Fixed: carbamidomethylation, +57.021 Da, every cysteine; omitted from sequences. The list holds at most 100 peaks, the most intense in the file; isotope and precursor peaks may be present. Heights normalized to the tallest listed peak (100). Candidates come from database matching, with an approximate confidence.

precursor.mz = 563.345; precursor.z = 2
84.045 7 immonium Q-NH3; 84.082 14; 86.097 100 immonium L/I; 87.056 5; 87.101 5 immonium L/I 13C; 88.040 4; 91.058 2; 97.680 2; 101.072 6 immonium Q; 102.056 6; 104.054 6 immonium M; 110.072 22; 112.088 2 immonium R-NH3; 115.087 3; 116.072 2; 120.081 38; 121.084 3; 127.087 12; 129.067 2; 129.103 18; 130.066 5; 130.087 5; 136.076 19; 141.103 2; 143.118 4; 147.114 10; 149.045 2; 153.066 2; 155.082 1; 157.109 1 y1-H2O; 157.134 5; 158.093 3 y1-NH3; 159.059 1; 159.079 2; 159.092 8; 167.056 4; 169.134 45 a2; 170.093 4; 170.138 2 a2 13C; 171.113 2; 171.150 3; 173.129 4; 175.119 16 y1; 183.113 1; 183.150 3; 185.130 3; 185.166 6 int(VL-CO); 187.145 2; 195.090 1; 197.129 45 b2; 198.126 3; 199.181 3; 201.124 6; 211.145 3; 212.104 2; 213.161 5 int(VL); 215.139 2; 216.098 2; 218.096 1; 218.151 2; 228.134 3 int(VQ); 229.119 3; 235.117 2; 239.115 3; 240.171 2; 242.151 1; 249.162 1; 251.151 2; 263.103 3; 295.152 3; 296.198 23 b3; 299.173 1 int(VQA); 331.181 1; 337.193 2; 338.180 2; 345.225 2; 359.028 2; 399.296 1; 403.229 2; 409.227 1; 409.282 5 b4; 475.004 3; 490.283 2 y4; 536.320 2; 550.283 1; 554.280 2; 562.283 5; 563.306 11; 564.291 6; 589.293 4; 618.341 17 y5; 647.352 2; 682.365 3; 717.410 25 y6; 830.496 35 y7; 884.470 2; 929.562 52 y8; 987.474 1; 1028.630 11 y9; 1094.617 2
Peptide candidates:
1) PVVLVQAMLR | 0.99
Mods: none
Chemical formula: C51H92N14O12S
Monoisotopic mass: 1124.6740 Da
Intensity explained: 57%
Order not fixed by the main ion series: A7-L9

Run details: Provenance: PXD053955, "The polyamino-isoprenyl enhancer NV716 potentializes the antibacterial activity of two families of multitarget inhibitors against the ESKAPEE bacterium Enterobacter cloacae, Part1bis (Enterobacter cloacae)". The sample was sourced from Enterobacter cloacae. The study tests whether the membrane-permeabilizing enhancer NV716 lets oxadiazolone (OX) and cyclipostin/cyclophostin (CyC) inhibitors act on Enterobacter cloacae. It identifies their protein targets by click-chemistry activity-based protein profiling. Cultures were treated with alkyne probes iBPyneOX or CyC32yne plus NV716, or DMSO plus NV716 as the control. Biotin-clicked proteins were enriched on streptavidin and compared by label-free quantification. Conditions of this sample: strain: ATCC 23355; material: cell lysate; extract: streptavidin enrichment of click-labelled proteins. enzyme=trypsin. Mass spectrometer used: Q Exactive Plus. These are deconvoluted peaks, so an ion of higher charge, the precursor included, can appear at its 1+ m/z.